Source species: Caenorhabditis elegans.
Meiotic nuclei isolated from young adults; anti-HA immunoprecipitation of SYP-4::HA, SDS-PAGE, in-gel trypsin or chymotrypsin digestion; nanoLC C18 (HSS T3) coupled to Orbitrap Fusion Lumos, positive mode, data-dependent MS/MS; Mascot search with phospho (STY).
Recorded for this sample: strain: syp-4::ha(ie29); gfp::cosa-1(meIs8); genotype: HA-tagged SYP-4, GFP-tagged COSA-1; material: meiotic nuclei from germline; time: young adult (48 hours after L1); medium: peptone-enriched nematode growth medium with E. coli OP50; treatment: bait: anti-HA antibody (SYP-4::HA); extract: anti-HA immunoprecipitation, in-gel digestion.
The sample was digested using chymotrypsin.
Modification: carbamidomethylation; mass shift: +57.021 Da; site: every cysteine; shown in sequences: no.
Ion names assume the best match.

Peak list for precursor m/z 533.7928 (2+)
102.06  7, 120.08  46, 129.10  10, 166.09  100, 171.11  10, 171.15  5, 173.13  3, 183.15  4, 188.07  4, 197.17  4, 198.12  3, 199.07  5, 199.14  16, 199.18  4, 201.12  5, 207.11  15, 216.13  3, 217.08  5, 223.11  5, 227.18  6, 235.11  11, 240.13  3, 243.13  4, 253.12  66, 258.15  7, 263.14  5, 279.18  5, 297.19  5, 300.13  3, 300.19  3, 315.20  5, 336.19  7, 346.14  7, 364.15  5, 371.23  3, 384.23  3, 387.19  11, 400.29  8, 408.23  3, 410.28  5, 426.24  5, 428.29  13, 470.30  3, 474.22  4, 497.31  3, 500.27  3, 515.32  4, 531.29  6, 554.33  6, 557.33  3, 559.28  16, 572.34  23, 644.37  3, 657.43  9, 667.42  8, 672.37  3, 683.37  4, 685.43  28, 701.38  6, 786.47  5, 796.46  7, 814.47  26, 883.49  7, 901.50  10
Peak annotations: y1 +F = 166.09 | y2 +S = 253.12 | b2 +KS = 216.13 | b3 +V = 315.20 | b4 +I = 428.29 | b5 +S = 515.32 | b6 +G = 572.34 | b7 +L = 685.43 | b8 +E = 814.47 | b9 +S = 901.50 | y2-H2O = 235.11 | y3-H2O = 364.15 | b2-H2O = 198.12 | b3-H2O = 297.19 | b4-H2O = 410.28 | b5-H2O = 497.31 | b6-H2O = 554.33 | b7-H2O = 667.42 | b8-H2O = 796.46 | b9-H2O = 883.49 | a4 = 400.29 | a7 = 657.43 | a8 = 786.47 | int GL = 171.11 | int IS-CO = 173.13 | int ES-H2O = 199.07 | int IS = 201.12 | int ES = 217.08 | int ISG-H2O = 240.13 | int LE = 243.13 | int ISG = 258.15 | int SVI = 300.19 | int ISGL = 371.23 | int SGLE = 387.19 | immonium E = 102.06 | immonium F = 120.08
Candidate peptides: {"KSVISGLESF": "99%"}
Chemical formula: C48H79N11O16; Monoisotopic mass: 1065.5706 Da; Precursor error: +0.4 ppm; Residues whose order the peaks leave open: K1-S2